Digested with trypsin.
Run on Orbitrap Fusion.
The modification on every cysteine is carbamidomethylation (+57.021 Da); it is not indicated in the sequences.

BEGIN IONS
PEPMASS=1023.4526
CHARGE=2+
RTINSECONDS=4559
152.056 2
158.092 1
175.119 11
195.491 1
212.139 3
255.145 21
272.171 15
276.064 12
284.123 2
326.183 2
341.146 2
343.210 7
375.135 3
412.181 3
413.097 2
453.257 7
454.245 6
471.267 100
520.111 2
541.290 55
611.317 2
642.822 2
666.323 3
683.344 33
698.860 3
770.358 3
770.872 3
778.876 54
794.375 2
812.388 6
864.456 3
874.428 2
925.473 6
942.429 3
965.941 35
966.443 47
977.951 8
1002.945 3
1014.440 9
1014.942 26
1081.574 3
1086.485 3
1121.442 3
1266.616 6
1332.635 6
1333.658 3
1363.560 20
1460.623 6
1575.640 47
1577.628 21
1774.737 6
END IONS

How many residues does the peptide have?
The peptide has 17 residues.

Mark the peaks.
y1 +R 175.119
y2 +P 272.171
y3 +A 343.210
y4 +Q 471.267
y6 +PD 683.344
y7 +E 812.388
y8 +L 925.473
y9 +R 1081.574
y9^2+ 541.290
y12^2+ +LSD 698.860
y13^2+ +C 778.876
y16^2+ +CVD 965.941
b2 +DC 276.064
b3 +V 375.135
b9 1121.442
b11 +LE 1363.560
b12 +P 1460.623
b13 +D 1575.640
b15 +QA 1774.737
y1-NH3 158.092
y2-NH3 255.145
y3-NH3 326.183
y4-H2O 453.257
y6-NH3 666.323
y7-H2O 794.375
y11-NH3 1266.616
y13-NH3^2+ 770.358
prec-H2O^2+ 1014.440
prec-NH3^2+ 1014.942
internal PDQ 341.146
internal PDQA 412.181
y16^2+ isotope 966.443

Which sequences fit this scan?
{"DCVDCLSDRLEPDQAPR": 0.99}

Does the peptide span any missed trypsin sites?
Missed cleavages: 1; C-terminal to R9.

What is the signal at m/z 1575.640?
You are looking at b13 at m/z 1575.640, which corresponds to the first 13 residues (DCVDCLSDRLEPD), charge 1+.

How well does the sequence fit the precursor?
The calculated m/z comes out at 1023.4544, for an error of -1.8 ppm.